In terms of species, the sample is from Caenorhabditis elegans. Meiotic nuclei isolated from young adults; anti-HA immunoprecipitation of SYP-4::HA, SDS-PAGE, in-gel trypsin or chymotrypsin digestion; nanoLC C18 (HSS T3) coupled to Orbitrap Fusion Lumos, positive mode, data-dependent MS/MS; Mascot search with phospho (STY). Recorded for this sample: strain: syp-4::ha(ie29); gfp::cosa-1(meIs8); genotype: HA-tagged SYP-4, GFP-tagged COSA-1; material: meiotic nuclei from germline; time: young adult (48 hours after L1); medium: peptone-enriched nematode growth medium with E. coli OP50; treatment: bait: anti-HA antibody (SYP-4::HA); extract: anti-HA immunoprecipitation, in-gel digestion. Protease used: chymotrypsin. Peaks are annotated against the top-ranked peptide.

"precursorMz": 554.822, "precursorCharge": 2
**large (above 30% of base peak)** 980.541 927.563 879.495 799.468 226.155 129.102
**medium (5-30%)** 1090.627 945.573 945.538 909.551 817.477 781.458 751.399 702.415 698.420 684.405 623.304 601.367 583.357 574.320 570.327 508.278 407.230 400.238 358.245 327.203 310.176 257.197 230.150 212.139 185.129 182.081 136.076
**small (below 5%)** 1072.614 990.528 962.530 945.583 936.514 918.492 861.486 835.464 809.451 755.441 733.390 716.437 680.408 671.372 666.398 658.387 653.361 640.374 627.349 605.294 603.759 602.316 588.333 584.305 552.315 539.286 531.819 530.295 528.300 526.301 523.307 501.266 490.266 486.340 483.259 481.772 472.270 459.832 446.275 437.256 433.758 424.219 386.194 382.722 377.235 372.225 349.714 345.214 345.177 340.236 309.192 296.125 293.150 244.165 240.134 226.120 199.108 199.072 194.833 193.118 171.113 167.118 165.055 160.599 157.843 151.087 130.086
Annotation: 182.08 = y1 +Y; 310.18 = y2 +K; 407.23 = y3 +P; 508.28 = y4 +T; 623.30 = y5 +D; 751.40 = y6 +K; 879.50 = y7 +K; 980.54 = y8 +T; 230.15 = b2 +KT; 358.25 = b3 +K; 486.34 = b4 +K; 601.37 = b5 +D; 702.42 = b6 +T; 799.47 = b7 +P; 400.24 = b7++; 927.56 = b8 +K; 293.15 = y2-NH3; 490.27 = y4-H2O; 605.29 = y5-H2O; 733.39 = y6-H2O; 861.49 = y7-H2O; 962.53 = y8-H2O; 481.77 = y8-H2O++; 212.14 = b2-H2O; 340.24 = b3-H2O; 583.36 = b5-H2O; 684.41 = b6-H2O; 781.46 = b7-H2O; 909.55 = b8-H2O; 171.11 = TP-CO internal; 199.11 = TP internal; 226.16 = PK internal; 257.20 = KK internal; 309.19 = TPK-H2O internal; 327.20 = TPK internal; 345.18 = KDT internal; 372.23 = KKD internal; 136.08 = immonium Y
Possible identities:
* KTKKDTPKY - 99%
Chemical formula: C50H85N13O15; Protein match: Nop domain-containing protein (nol-58, O45012); Neutral mass: 1107.629 Da